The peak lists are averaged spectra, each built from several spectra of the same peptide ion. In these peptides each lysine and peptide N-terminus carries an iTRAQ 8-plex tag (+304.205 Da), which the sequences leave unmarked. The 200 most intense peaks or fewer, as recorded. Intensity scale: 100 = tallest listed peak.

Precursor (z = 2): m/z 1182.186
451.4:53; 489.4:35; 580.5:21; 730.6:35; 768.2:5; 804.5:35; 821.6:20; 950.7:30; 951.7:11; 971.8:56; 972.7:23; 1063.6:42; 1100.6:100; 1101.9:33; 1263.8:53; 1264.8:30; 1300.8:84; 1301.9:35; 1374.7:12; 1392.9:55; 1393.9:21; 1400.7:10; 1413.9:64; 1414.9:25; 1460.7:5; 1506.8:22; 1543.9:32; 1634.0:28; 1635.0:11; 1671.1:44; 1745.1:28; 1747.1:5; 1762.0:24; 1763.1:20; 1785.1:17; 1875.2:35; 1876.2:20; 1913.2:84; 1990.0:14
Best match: ALLQQLEAELEQLEK, 99%
Molecular formula: C91[13C]14H179N25[15N]2O33
Intensity explained: 89%
Source protein: Probable cytosolic oligopeptidase A (CYOP, Q949P2)
Organism: Arabidopsis thaliana
Labelled peaks:
1100.6: b(7)
1913.2: b(14)
1300.8: b(9)
1413.9: b(10)
971.8: b(6)
1392.9: y(9)
1263.8: y(8)
451.4: y(1)
1671.1: b(12)
1063.6: y(6)
1875.2: y(13)
489.4: b(2)
730.6: b(4)
804.5: y(4)-NH3
1301.9: b(9) isotope
1264.8: y(8) isotope
950.7: y(5)
1745.1: y(12)-NH3
1634.0: y(11)
1414.9: b(10) isotope
1762.0: y(12)
972.7: b(6) isotope
580.5: y(2)
1393.9: y(9) isotope
821.6: y(4)
1763.1: y(12) isotope
1876.2: y(13) isotope
1374.7: y(9)-H2O
1635.0: y(11) isotope
951.7: y(5) isotope

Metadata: Biological source: Arabidopsis thaliana. The spectra were recorded with CID fragmentation. The fragment scans are low resolution (about ±0.5 m/z).